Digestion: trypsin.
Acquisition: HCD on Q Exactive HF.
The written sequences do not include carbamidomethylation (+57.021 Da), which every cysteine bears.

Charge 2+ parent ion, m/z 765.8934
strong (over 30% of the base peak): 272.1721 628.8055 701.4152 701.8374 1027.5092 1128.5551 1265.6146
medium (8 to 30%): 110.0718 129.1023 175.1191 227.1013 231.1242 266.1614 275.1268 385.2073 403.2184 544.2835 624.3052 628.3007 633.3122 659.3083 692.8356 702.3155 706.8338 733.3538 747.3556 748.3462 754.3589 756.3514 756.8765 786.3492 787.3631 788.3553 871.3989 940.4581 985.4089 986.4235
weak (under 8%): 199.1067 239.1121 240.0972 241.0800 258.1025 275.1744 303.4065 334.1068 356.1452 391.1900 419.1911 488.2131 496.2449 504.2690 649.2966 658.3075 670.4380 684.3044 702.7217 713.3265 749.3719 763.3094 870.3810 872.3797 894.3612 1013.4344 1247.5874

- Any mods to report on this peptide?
  No modifications to list.

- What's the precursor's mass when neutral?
  Evaluating 2 × (m/z − 1.00728) gives 1529.772 Da.

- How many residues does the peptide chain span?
  It has 13 residues.

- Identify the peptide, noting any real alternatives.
  KHHTSSVYSISER
Confidence: confident, 99%

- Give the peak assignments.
  * 110.0718 = imm H
* 175.1191 = y1+
* 266.1614 = b2+
* 385.2073 = b3-H2O+
* 391.1900 = y3+
* 403.2184 = b3+
* 504.2690 = b4+
* 624.3052 = y11-H2O++
* 633.3122 = y11++
* 692.8356 = y12-H2O++
* 701.8374 = y12++
* 754.3589 = y6+
* 756.8765 = parent-H2O++
* 940.4581 = b8+
* 1027.5092 = b9+
* 1128.5551 = y10+
* 1247.5874 = y11-H2O+
* 1265.6146 = y11+

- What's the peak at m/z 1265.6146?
  m/z 1265.6146 is identified as y11+, representing the last 11 residues (HTSSVYSISER), charge 1+.

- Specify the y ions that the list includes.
  y1, y3, y6, y10, y11 and y12.

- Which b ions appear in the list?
  b2, b3, b4, b8 and b9.